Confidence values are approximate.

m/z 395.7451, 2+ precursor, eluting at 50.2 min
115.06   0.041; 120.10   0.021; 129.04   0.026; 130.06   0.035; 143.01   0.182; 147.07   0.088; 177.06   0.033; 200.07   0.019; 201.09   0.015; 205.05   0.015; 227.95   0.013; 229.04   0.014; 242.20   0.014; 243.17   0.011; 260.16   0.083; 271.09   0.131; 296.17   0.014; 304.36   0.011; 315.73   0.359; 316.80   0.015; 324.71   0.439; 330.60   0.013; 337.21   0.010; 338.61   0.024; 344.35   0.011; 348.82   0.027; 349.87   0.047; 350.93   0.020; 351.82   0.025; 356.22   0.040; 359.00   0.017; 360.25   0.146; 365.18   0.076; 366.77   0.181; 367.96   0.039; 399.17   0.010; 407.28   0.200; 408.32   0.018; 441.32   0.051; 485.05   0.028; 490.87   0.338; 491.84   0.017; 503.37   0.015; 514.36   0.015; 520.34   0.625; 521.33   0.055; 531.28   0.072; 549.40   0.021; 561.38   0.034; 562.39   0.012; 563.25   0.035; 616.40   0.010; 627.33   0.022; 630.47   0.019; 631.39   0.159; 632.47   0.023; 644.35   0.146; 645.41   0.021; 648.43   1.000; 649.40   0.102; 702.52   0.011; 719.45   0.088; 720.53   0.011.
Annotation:
- 147.07: y1
- 260.16: y2
- 407.28: y3
- 520.34: y4
- 648.43: y5
- 324.71: y5++
- 719.45: y6
- 360.25: y6++
- 143.01: b2
- 271.09: b3
- 531.28: b5
- 644.35: b6
- 129.04: y1-H2O
- 130.06: y1-NH3
- 631.39: y5-NH3
- 627.33: b6-NH3
- 115.06: a2
- 356.22: a4
- 120.10: imm F
- 408.32: y3 isotope
- 521.33: y4 isotope
- 632.47: y5-NH3 isotope
- 645.41: b6 isotope
- 649.40: y5 isotope
- 720.53: y6 isotope
Putative peptide: AAQIFLK (near certain)
Modifications: none | Formula: C38H63N9O9 | Theoretical neutral mass: 789.4749 Da | Error: +1.0 ppm | Matched intensity: 70% | Cleavages seen: 6 of 6 | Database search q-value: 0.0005 | Protein's organism: Mesomycoplasma hyopneumoniae | Neutral mass: 789.476 Da | Residues whose order the peaks leave open: none

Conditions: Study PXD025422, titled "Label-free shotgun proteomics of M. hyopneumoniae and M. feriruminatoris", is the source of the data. The study covers Mesomycoplasma hyopneumoniae 232 and Mycoplasma feriruminatoris. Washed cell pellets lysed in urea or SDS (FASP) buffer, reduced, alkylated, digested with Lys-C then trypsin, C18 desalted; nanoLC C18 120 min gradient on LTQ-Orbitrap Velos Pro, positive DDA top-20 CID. Conditions of this sample: strain: 232; material: cells; medium: Hayflick medium without glucose with 0.5% sodium pyruvate; time: 48 h growth. The sample was digested using trypsin. Note that the data were acquired on LTQ Orbitrap Velos with CID fragmentation. Fragments were measured at unit resolution, so match them within 0.5 m/z.